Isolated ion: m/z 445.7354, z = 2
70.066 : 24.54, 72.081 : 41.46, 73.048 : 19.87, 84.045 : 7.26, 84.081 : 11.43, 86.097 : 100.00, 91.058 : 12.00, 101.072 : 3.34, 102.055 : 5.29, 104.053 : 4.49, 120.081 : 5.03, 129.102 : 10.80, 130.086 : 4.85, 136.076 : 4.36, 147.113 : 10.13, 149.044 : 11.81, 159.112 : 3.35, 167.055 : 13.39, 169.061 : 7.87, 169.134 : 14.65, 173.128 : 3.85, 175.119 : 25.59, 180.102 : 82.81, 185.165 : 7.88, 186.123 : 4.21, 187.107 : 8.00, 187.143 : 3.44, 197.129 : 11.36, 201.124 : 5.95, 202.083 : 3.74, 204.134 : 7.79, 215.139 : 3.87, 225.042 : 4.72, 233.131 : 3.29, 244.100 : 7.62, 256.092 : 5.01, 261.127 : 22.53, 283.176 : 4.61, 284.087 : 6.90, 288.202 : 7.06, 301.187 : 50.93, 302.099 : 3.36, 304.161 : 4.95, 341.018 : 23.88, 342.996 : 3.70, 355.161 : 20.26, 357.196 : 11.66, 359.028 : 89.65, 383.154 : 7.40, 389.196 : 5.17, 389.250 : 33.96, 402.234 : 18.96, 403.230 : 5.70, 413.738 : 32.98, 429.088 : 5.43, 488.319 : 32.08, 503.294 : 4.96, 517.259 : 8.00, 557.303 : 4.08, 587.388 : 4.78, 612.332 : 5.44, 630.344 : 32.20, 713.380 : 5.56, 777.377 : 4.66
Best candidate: LM(ox)LDTPGK, almost certain
Modified residues: oxidation on M2 | Calculated monoisotopic mass: 889.4579 Da | Mass error: -1.9 ppm | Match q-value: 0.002 | Order taken from the database: none
Assignments:
147.113: y1+
204.134: y2+
301.187: y3+
402.234: y4+
517.259: y5+
630.344: y6+
777.377: y7+
389.196: y7++
261.127: b2+
129.102: y1-H2O+
130.086: y1-NH3+
186.123: y2-H2O+
187.107: y2-NH3+
283.176: y3-H2O+
612.332: y6-H2O+
713.380: y7-CH4SO+
357.196: y7-CH4SO++
197.129: b2-CH4SO+
233.131: a2+
413.738: p-CH4SO++
70.066: immonium P
84.081: immonium K-NH3
86.097: immonium L/I
104.053: immonium M

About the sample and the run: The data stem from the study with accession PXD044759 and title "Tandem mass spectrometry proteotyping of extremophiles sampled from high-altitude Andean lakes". Sample details: organism: unclassified Chromatiaceae bacterium; strain: isolate SS13; material: cells. The digestion used trypsin. Spectra were acquired on Q Exactive HF.